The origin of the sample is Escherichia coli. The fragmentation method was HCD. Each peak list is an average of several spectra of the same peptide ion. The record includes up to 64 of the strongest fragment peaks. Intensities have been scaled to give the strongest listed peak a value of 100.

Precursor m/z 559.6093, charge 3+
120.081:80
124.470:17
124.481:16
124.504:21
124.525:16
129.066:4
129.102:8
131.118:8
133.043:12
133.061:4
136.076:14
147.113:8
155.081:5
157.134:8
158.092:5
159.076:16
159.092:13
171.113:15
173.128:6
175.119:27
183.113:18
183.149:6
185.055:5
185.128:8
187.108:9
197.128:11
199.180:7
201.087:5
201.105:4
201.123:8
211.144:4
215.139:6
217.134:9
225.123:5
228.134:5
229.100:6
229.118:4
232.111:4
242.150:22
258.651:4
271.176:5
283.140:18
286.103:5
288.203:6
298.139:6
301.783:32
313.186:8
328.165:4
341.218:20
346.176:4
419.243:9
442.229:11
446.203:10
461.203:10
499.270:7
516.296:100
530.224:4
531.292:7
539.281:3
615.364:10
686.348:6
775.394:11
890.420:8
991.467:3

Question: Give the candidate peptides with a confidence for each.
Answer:
1. LQAEPFTDC(cam)VPMLR (99%)

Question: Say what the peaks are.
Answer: 516.296 (y4), 120.081 (immonium F), 175.119 (y1), 242.150 (b2), 133.043 (immonium C(cam)), 442.229 (b4), 197.128 (int. VP), 775.394 (y6), 615.364 (y5), 461.203 (int. PFTD), 419.243 (y3), 313.186 (b3), 890.420 (y7), 499.270 (y4-NH3), 229.100 (int. PM), 288.203 (y2), 686.348 (b6), 298.139 (int. AEP), 158.092 (y1-NH3), 225.123 (b2-NH3), 201.087 (int. AE), 271.176 (y2-NH3), 258.651 (y4++), 346.176 (int. PFT), 201.105 (int. PM-CO), 328.165 (int. VPM), 991.467 (y8), 539.281 (b5)